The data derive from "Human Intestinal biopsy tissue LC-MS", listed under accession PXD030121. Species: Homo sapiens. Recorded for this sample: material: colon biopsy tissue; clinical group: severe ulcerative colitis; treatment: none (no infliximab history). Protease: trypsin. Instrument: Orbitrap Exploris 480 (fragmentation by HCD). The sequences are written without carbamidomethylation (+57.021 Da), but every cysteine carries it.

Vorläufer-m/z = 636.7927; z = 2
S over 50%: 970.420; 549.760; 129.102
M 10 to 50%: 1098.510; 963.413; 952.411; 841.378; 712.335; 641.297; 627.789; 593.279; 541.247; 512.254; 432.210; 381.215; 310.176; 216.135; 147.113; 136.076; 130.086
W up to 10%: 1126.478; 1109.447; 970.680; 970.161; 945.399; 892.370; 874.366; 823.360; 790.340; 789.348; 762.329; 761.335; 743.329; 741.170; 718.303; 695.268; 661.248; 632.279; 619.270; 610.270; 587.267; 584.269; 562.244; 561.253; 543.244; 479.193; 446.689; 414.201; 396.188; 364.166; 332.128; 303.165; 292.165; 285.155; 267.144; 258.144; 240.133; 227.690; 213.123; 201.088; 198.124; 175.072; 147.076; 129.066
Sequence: SSKEEAEMAYK
Confidence: very high
Alternative assignments: n/a
Calculated mass: 1271.5704 Da | Matched intensity: 92% | Protein's organism: Homo sapiens | Observed mass: 1271.571 Da | Residues the ladder does not order: none
What each peak is:
ion	m/z
y1	147.113
y2	310.176
y3	381.215
y4	512.254
y5	641.297
y6	712.335
y7	841.378
y8	970.420
y9	1098.510
y9^2+	549.760
y10^2+	593.279
b2	175.072
b3	303.165
b4	432.210
b5	561.253
b7	761.335
b8	892.370
b8^2+	446.689
b9	963.413
b10	1126.478
y1-H2O	129.102
y1-NH3	130.086
y2-H2O	292.165
y7-H2O	823.360
y8-H2O	952.411
y9-NH3^2+	541.247
y10-H2O^2+	584.269
b3-H2O	285.155
b4-H2O	414.201
b5-H2O	543.244
b7-H2O	743.329
b8-H2O	874.366
b9-H2O	945.399
b10-NH3	1109.447
a2	147.076
prec-H2O^2+	627.789
int SK-H2O	198.124
int EA	201.088
int SK	216.135
int KE-H2O	240.133
int KE	258.144
int AEM	332.128
immonium Y	136.076